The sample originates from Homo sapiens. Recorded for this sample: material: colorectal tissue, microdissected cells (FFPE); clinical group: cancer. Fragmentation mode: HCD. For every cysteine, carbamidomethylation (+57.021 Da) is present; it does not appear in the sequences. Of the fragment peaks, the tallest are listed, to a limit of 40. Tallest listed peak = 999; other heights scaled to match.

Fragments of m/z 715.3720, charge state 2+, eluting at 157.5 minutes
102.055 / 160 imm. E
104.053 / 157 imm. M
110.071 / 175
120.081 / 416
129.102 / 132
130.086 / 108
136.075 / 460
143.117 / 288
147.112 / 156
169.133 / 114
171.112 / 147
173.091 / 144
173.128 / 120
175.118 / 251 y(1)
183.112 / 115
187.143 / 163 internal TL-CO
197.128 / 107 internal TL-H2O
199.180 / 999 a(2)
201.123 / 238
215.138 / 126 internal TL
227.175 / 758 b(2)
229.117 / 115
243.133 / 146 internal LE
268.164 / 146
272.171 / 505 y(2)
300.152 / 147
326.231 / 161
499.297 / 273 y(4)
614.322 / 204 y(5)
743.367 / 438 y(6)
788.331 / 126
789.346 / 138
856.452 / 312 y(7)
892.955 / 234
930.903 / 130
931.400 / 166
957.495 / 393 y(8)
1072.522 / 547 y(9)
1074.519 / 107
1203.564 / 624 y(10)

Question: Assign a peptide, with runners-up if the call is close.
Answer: ILMDTLEDNIPR [0.99]

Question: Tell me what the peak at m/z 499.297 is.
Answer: For m/z 499.297, the assignment is y(4): the last 4 residues (NIPR), charge 1+.

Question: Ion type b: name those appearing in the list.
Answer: b2.